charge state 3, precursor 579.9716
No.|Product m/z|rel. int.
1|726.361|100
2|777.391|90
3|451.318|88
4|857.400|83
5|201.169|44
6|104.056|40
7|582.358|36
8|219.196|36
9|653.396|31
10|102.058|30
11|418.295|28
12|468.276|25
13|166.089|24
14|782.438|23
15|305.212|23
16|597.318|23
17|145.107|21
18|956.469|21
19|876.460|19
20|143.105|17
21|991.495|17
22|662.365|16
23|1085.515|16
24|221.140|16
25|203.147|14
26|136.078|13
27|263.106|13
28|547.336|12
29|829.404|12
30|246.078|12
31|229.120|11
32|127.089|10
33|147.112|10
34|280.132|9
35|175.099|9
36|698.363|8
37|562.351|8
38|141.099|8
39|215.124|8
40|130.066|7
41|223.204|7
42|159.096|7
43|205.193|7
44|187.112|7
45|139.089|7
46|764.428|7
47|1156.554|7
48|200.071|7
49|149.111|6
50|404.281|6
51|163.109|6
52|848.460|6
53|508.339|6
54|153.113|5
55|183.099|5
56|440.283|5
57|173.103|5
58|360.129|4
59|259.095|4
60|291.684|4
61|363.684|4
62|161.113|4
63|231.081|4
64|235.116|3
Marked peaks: 451.318 = y1, 582.358 = y2, 291.684 = y2++, 653.396 = y3, 782.438 = y4, 468.276 = b1, 597.318 = b2, 726.361 = b3, 857.400 = b4, 956.469 = b5, 1085.515 = b6, 1156.554 = b7, 764.428 = y4-H2O, 440.283 = a1, 698.363 = a3, 829.404 = a4, 229.120 = VE internal, 305.212 = cleaved tag
Match: (itraq8)-YEEMVEAMK(itraq8) (prob. 99%)
Elemental formula: C62[13C]14H124N16[15N]2O23S2
Calculated monoisotopic mass: 1736.8939 Da
Error: -0.5 ppm
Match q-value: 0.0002
Neutral mass: 1736.893 Da
Residues the ladder does not order: none

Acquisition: The study's record names Lupinus albus and Lupinus mutabilis. Sample conditions: material: embryonic axes; time: 96 h in vitro culture; medium: Heller medium. Digestion enzyme: trypsin. Which instrument? Q Exactive.